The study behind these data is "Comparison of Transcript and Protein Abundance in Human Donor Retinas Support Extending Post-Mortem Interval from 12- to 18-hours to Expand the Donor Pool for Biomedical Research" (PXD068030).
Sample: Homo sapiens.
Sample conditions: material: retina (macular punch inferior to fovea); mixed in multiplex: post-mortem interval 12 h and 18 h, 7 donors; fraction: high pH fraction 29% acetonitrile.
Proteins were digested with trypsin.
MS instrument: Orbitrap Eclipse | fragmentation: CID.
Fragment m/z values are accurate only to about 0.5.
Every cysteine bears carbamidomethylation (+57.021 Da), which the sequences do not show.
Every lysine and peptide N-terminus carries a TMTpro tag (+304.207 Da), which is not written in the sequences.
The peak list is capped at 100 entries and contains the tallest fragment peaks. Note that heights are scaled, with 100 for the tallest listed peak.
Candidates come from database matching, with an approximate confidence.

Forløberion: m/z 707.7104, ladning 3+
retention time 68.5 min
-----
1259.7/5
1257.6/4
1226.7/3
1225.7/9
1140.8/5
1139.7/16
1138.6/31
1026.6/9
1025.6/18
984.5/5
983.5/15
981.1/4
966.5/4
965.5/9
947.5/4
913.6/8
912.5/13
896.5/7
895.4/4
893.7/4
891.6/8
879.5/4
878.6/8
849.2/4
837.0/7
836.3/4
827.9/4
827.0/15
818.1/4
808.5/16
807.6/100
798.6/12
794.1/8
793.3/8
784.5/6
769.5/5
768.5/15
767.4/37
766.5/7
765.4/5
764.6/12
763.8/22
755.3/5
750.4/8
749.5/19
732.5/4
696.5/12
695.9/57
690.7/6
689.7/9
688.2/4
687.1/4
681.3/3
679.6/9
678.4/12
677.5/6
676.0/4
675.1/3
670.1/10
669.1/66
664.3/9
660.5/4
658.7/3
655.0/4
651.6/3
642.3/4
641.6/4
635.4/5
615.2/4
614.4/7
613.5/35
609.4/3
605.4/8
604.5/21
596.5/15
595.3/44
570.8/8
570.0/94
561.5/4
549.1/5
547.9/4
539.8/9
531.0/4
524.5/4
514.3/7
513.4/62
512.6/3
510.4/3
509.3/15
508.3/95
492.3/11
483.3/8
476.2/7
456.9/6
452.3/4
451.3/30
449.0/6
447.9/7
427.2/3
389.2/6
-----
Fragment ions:
* 451.3 = y1
* 452.3 = y1 iso1
* 483.3 = y7-H2O++
* 492.3 = y7++
* 508.3 = y2
* 509.3 = y2 iso1
* 513.4 = b6++
* 539.8 = y8-H2O++
* 570.0 = b7++
* 595.3 = y3
* 596.5 = y3 iso1
* 604.5 = b8-H2O++
* 613.5 = b8++
* 635.4 = y4-NH3
* 669.1 = b9-H2O++
* 678.4 = b3
* 749.5 = y5-H2O
* 763.8 = b11++
* 767.4 = y5
* 768.5 = y5 iso1
* 798.6 = b12-H2O++
* 807.6 = b12++
* 827.0 = b13-H2O++
* 895.4 = b5-NH3
* 896.5 = y6
* 912.5 = b5
* 913.6 = b5 iso1
* 965.5 = y7-H2O
* 983.5 = y7
* 984.5 = y7 iso1
* 1025.6 = b6
* 1026.6 = b6 iso1
* 1138.6 = b7
* 1139.7 = b7 iso1
* 1225.7 = b8
* 1226.7 = b8 iso1
Top hit: CNVSFLLSEDGSGK
Estimated probability: 99%
Elemental formula: C79[13C]14H151N19[15N]4O30S
Explained intensity: 68%
Bond coverage: 9 of 13